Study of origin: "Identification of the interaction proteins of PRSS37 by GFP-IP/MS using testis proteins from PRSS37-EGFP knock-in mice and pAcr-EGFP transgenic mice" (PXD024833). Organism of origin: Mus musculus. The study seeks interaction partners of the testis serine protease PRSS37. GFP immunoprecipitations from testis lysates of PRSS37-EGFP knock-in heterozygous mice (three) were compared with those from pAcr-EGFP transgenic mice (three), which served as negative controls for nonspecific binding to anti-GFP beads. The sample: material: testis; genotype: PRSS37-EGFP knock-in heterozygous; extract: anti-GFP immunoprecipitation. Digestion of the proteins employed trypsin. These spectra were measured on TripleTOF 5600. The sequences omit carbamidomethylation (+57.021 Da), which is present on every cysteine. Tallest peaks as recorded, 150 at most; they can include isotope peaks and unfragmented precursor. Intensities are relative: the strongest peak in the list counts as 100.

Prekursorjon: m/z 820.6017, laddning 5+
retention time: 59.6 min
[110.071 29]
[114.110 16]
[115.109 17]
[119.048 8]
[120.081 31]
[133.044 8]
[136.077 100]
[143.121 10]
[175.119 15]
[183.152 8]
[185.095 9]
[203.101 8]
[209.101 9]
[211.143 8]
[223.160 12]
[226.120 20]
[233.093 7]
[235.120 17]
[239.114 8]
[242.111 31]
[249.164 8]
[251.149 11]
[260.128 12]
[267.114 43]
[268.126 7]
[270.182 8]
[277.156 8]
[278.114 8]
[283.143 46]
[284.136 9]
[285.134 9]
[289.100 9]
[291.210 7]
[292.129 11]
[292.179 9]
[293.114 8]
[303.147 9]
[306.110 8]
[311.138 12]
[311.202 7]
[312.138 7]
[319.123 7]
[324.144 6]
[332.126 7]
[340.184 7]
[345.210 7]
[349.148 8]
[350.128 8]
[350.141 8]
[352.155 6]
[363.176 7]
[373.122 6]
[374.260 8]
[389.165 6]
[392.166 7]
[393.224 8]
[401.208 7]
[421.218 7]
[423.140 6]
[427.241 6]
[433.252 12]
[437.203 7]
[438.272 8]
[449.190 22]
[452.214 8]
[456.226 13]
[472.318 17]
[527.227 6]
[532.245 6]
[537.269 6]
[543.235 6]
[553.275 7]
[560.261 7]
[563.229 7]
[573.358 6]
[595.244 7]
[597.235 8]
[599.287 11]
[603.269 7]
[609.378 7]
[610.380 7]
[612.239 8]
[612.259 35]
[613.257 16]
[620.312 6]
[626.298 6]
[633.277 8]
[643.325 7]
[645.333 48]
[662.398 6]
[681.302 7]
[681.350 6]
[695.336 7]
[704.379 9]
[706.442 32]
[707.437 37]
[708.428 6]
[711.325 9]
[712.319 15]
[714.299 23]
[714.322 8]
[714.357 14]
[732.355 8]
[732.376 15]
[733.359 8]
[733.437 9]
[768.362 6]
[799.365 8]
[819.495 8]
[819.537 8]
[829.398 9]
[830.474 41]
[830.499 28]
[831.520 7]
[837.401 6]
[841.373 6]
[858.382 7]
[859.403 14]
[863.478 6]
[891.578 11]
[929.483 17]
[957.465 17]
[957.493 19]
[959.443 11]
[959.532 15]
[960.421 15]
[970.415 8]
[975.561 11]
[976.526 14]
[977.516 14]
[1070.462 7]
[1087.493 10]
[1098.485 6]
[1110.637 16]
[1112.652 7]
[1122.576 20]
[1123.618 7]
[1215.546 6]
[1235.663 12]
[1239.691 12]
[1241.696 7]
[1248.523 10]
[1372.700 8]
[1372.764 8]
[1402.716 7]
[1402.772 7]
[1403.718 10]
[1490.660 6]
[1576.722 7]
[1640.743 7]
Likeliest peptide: LYRPDSPQYQAVSM[Oxidation]AYGEHLM[Oxidation]QEHLYEPAGLVFAR
Match confidence: 0.90
PTMs: oxidation on M14 and oxidation on M21; Calculated monoisotopic mass: 4097.9404 Da; Precursor error: +7.7 ppm; Cleavages seen: 14 of 34; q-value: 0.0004
Identified fragments: 110.071 (imm(H)); 120.081 (imm(F)); 136.077 (imm(Y)); 175.119 (y1); 226.120 (internal PAG); 249.164 (a2); 270.182 (internal GLV); 277.156 (b2); 292.129 (internal AYG); 306.110 (internal SM[Oxidation]A); 393.224 (y3); 433.252 (b3); 438.272 (internal PAGLV); 527.227 (internal EHLM[Oxidation]); 645.333 (b5); 662.398 (y6); 704.379 (a6); 714.357 (b6-H2O); 732.376 (b6); 733.437 (y7); 830.499 (y8); 929.483 (a8); 957.465 (b8); 959.532 (y9); 1122.576 (y10); 1235.663 (y11); 1372.764 (y12)